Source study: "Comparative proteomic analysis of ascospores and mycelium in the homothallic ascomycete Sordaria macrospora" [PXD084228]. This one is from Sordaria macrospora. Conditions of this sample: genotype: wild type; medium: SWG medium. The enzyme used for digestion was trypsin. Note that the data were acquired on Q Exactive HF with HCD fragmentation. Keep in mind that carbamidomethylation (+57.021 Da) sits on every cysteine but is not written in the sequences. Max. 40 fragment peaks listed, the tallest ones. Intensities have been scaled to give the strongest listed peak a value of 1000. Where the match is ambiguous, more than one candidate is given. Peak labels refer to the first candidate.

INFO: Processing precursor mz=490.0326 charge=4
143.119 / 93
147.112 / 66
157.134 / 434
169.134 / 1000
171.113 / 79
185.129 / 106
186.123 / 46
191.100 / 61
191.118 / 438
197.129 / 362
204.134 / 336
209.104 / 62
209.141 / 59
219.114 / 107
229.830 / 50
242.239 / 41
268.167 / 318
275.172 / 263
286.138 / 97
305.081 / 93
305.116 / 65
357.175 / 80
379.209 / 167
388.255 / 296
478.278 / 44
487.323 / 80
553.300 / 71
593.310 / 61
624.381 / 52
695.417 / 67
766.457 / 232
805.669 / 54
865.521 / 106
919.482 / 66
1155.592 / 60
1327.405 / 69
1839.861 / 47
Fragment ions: y1 (147.112) | y2 (204.134) | y3 (275.172) | y4 (388.255) | y5 (487.323) | y6 (624.381) | y7 (695.417) | y8 (766.457) | y9 (865.521) | b2 (219.114) | y2-H2O (186.123) | a2 (191.118) | internal APV (268.167) | internal LGD (286.138) | internal ALGD (357.175) | internal AHVA (379.209) | internal PVALGD (553.300)
Best candidate: FAPVALGDIAHVAAHVLAGK, probability 99%
PTMs: none
Formula: C91H145N25O23
Calculated monoisotopic mass: 1956.0945 Da
Precursor error: +3.5 ppm
Explained intensity: 49%
Protein: NmrA-like domain-containing protein (SMACR_07352, A0A8S8ZP32)
Stretches of unproven order: F1-A2, P3-H11